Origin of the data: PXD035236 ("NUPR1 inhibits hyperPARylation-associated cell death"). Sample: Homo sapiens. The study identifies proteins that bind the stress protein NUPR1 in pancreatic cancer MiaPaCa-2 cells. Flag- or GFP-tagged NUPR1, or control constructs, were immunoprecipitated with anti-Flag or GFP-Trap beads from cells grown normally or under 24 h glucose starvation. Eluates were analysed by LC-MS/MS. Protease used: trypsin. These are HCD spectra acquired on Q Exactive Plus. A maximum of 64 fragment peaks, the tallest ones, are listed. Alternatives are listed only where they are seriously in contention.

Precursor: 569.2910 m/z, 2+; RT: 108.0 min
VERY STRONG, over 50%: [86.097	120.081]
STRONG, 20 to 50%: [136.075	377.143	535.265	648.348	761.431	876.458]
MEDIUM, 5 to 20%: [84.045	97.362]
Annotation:
imm L/I	86.10
imm F	120.08
y4	535.27
y5	648.35
y7	876.46
b3	377.14
y6	761.43
Peptide matches:
1) FNDLISC[+57.0215]IR - secure, 99%
PTMs: carbamidomethylation on C7
Monoisotopic mass: 1136.5648 Da
Matched intensity: 84%
Protein match: SLIT-ROBO Rho GTPase-activating protein 1 (SRGAP1, Q7Z6B7)
Measured neutral mass: 1136.567 Da
Stretches of unproven order: F1-N2, S6-R9